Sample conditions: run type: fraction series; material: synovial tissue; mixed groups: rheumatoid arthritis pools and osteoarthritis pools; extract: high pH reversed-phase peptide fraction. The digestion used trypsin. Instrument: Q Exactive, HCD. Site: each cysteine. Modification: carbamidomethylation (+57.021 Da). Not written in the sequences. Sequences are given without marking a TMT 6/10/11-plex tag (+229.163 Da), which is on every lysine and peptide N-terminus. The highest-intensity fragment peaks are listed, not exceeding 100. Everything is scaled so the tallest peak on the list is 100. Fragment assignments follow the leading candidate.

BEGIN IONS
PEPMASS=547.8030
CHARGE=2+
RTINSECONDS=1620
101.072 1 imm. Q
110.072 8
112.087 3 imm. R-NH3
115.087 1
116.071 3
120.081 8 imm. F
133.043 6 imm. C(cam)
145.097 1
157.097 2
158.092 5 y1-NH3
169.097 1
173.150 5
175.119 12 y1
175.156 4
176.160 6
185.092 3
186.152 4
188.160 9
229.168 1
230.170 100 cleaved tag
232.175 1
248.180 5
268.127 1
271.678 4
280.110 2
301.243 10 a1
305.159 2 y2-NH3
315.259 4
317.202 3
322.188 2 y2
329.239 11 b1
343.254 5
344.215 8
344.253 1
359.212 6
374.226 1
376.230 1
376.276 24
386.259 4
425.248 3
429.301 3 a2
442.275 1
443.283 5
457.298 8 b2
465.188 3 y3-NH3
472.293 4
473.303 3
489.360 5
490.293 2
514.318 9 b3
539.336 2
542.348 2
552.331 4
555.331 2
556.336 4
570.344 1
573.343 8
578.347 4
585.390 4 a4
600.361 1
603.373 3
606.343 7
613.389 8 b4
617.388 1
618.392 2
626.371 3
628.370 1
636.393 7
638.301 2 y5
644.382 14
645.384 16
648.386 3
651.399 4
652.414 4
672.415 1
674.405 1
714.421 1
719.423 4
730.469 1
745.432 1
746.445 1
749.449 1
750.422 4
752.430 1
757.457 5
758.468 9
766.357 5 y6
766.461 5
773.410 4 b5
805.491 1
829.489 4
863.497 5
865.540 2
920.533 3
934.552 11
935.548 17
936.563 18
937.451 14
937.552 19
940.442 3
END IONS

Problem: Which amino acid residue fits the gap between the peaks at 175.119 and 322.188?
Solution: The peaks are 147.069 apart, matching phenylalanine (F) with residue mass 147.068.

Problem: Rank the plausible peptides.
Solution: VQGVCFR, firm, 98%

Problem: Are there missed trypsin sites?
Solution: Count: 0.

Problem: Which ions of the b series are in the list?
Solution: b1, b2, b3, b4 and b5.

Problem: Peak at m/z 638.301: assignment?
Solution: The signal at m/z 638.301 is annotated y5: the last 5 residues (GVCFR), charge 1+.

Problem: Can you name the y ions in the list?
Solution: y1, y2, y5 and y6.